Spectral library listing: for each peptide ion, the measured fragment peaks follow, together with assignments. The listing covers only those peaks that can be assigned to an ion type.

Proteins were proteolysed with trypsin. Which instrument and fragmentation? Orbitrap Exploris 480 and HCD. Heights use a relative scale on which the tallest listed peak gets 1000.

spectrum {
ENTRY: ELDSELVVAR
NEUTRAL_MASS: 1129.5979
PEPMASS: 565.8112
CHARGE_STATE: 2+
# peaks
102.055:94 = a1;
175.073:81 = int(DS-CO);
175.120:188 = y1;
189.088:27 = int(SE-CO);
199.073:144 = int(SE-H2O);
203.066:69 = int(DS);
215.140:660 = a2;
217.082:78 = int(SE);
225.124:238 = b2-H2O;
243.136:108 = b2;
246.157:396 = y2;
314.100:67 = int(DSE-H2O);
332.112:54 = int(DSE);
340.152:201 = b3-H2O;
345.226:427 = y3;
358.166:28 = b3;
427.185:121 = b4-H2O;
444.296:506 = y4;
445.198:57 = b4;
556.222:85 = b5-H2O;
557.380:739 = y5;
668.410:44 = y6-H2O;
669.307:50 = b6-H2O;
686.424:312 = y6;
755.438:36 = y7-H2O;
773.455:476 = y7;
888.483:1000 = y8;
1001.563:50 = y9
}
ID confidence: 99%

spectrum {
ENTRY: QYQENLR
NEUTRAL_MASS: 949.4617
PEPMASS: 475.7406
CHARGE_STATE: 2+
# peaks
101.072:205 = a1;
136.076:169 = immonium Y;
158.093:29 = y1-NH3;
175.120:190 = y1;
258.110:19 = int(QE);
264.136:141 = a2;
274.120:106 = b2-H2O;
275.103:106 = b2-NH3;
288.205:84 = y2;
292.130:69 = b2;
321.174:79 = y5-H2O++;
385.219:31 = y3-NH3;
402.180:25 = b3-H2O;
402.247:214 = y3;
403.162:88 = b3-NH3;
466.735:1000 = p-H2O++;
513.281:58 = y4-H2O;
514.270:33 = y4-NH3;
531.293:458 = y4;
641.342:52 = y5-H2O;
642.325:310 = y5-NH3;
645.267:34 = b5-H2O;
659.350:662 = y5;
758.353:20 = b6-H2O;
822.417:144 = y6
}
ID confidence: 99%

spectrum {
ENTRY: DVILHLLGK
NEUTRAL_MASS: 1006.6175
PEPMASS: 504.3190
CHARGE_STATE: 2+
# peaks
110.072:78 = immonium H;
129.103:100 = y1-H2O;
130.087:56 = y1-NH3;
147.114:91 = y1;
185.166:26 = int(VI-CO);
186.125:35 = y2-H2O;
187.109:1000 = a2;
199.182:162 = int(IL-CO);
204.135:194 = y2;
213.161:22 = int(VI);
215.104:461 = b2;
223.157:31 = int(LH-CO);
227.176:59 = int(IL);
251.151:165 = int(LH);
284.185:74 = y5++;
317.220:133 = y3;
328.188:151 = b3;
340.728:75 = y6++;
364.236:302 = int(ILH);
397.270:263 = y7++;
421.259:26 = int(HLLG);
430.305:164 = y4;
446.806:42 = y8++;
477.321:208 = int(ILHL);
567.364:452 = y5;
578.333:107 = b5;
663.422:33 = y6-NH3;
680.448:599 = y6;
691.418:116 = b6;
793.533:534 = y7;
804.497:54 = b7;
861.521:23 = b8
}
ID confidence: 99%